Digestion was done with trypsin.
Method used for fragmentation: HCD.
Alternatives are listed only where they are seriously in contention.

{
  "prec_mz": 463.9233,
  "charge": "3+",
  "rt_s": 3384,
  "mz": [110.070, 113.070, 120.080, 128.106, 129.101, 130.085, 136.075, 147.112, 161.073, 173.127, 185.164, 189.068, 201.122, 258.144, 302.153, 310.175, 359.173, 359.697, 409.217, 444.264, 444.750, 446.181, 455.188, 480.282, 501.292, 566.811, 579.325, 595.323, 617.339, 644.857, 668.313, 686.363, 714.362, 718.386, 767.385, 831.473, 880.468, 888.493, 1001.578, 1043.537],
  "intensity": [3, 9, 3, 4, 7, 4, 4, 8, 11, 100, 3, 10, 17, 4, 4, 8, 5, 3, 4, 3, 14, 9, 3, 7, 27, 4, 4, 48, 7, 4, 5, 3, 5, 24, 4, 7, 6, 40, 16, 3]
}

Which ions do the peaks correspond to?
y(1) at 147.112, y(2) at 310.175, y(4) at 480.282, y(5) at 617.339, y(6) at 718.386, y(6)²⁺ at 359.697, y(7) at 831.473, y(8) at 888.493, y(8)²⁺ at 444.750, y(9) at 1001.578, y(9)²⁺ at 501.292, y(10)²⁺ at 566.811, y(11)²⁺ at 595.323, y(12)²⁺ at 644.857, b(2) at 201.122, b(3) at 258.144, y(1)-H2O at 129.101, y(1)-NH3 at 130.085, a(2) at 173.127, int(GM-CO) at 161.073, int(GM) at 189.068, int(GML) at 302.153, int(GMLG) at 359.173, int(GITH) at 409.217, immonium H at 110.070, immonium Y at 136.075

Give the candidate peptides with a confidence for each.
TVGMLGITHGIYK, 0.99

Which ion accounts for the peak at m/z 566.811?
The signal at m/z 566.811 is annotated y(10)²⁺: the last 10 residues (MLGITHGIYK), charge 2+.

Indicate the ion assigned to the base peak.
Ion: a(2). m/z: 173.127. Corresponds to the first 2 residues (TV), charge 1+, minus CO.

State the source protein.
RHTO0S14e00518g1_1 (RHTO0S_14e00518g, A0A061BB50, Rhodotorula toruloides), residues 45 to 57 (shared; other genes: 1).

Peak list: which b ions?
b2 and b3.